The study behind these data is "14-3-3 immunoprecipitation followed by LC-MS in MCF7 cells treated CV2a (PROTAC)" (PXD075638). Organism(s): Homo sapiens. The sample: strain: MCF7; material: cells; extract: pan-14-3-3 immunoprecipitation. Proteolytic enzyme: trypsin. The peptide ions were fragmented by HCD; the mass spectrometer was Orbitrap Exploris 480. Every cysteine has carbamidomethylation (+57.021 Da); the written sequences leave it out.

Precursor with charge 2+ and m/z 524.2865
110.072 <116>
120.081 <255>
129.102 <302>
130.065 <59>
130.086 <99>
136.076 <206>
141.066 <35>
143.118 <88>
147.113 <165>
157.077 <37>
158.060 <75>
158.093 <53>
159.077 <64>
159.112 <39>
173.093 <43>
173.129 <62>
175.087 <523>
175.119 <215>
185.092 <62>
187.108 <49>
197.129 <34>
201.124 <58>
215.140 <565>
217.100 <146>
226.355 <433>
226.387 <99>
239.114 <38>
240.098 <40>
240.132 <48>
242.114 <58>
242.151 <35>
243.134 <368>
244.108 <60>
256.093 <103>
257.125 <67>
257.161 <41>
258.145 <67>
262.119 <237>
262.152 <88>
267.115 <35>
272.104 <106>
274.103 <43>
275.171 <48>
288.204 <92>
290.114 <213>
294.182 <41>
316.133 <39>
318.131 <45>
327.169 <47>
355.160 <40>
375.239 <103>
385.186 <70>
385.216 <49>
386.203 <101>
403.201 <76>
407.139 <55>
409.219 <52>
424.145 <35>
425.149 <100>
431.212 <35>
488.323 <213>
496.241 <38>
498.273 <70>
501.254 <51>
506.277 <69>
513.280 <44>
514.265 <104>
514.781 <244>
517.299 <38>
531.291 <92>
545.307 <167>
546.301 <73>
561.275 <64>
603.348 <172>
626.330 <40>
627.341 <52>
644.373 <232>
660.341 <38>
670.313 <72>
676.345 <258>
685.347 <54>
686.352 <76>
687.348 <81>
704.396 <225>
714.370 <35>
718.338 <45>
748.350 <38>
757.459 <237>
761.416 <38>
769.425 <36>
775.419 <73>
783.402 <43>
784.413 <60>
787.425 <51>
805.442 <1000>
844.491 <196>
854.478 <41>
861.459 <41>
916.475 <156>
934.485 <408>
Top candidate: IETTDIISR
Conf.: 0.99
Molecular formula: C44H78N12O17; Share of listed intensity explained: 32%; Backbone bonds with an ion: 8 of 8; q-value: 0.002; From protein: Serine/threonine-protein phosphatase PGAM5, mitochondrial (PGAM5, Q96HS1); Location: 154-162; Precursor neutral mass: 1046.558 Da; Order taken from the database: none
Peak labels: 158.093 (y1-NH3); 175.119 (y1); 215.140 (a2); 243.134 (b2); 262.152 (y2); 318.131 (int TTD); 375.239 (y3); 431.212 (int TTDI); 488.323 (y4); 603.348 (y5); 704.396 (y6); 787.425 (y7-H2O); 805.442 (y7); 916.475 (y8-H2O); 934.485 (y8)